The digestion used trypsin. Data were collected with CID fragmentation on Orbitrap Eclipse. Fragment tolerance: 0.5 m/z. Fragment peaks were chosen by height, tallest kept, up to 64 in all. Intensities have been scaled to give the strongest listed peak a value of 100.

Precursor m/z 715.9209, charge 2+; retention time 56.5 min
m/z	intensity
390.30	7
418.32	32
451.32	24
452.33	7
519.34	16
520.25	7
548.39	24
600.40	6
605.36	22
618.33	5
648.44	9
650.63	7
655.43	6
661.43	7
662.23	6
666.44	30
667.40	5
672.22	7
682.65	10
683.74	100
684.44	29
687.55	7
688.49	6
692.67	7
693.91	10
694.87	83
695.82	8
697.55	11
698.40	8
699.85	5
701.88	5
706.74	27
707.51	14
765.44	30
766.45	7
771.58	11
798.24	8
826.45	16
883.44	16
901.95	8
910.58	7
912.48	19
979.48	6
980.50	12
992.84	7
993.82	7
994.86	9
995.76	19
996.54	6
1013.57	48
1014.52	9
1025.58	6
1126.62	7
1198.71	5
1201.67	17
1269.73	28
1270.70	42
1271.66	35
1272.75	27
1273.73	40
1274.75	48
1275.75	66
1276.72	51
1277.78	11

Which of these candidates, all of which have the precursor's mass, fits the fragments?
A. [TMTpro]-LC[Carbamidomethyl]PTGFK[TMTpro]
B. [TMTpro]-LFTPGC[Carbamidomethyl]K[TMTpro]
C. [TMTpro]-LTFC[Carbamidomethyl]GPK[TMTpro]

[TMTpro]-LTFC[Carbamidomethyl]GPK[TMTpro], choice C.

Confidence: 99%
Fragment ions: 451.32 -> y1, 548.39 -> y2, 605.36 -> y3, 765.44 -> y4, 912.48 -> y5, 1013.57 -> y6, 418.32 -> b1, 519.34 -> b2, 666.44 -> b3, 826.45 -> b4, 883.44 -> b5, 980.50 -> b6, 648.44 -> b3-H2O, 390.30 -> a1, 706.74 -> p-H2O++, 452.33 -> y1 isotope, 520.25 -> b2 isotope, 667.40 -> b3 isotope, 766.45 -> y4 isotope, 1014.52 -> y6 isotope